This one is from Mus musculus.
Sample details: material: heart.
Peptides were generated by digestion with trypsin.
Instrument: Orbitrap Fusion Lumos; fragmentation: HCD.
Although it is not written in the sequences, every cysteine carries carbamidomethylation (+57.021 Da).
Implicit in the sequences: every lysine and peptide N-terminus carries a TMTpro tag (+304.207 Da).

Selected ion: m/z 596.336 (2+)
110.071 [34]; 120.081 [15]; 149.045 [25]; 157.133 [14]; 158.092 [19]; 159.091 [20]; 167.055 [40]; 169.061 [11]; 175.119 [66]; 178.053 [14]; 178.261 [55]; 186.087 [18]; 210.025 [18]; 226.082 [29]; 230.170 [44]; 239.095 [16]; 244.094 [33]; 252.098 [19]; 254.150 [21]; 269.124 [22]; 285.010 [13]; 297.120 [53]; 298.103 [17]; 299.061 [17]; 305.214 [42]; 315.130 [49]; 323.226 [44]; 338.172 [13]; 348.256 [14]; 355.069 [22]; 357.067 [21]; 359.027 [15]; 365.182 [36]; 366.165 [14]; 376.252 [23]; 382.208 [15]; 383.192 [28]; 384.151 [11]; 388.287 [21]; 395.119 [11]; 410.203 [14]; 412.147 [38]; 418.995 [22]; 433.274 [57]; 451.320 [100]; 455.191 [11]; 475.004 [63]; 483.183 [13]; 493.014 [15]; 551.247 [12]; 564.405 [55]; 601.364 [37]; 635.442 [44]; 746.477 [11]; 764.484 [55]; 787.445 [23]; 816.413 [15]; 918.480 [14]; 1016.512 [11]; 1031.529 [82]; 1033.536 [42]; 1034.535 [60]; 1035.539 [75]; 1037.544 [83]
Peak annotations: y1 at 175.119, y7 at 816.413, b1 at 376.252, b2 at 433.274, b4 at 601.364, b5 at 787.445, b6 at 918.480, y1-NH3 at 158.092, a1 at 348.256, imm. W at 159.091, intact tag at 305.214
Best candidate: AGPAWMVR
Confidence in the match: 0.90
PTMs: only the fixed ones
Elemental formula: C48[13C]7H87N13[15N]2O12S
Calculated monoisotopic mass: 1190.6555 Da
Share of listed intensity explained: 17%
Backbone bonds with an ion: 6 of 7
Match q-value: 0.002
From protein: Microtubule-associated protein 6 (Map6, Q7TSJ2)
Protein positions: 377-384
Species: Mus musculus
Measured neutral mass: 1190.657 Da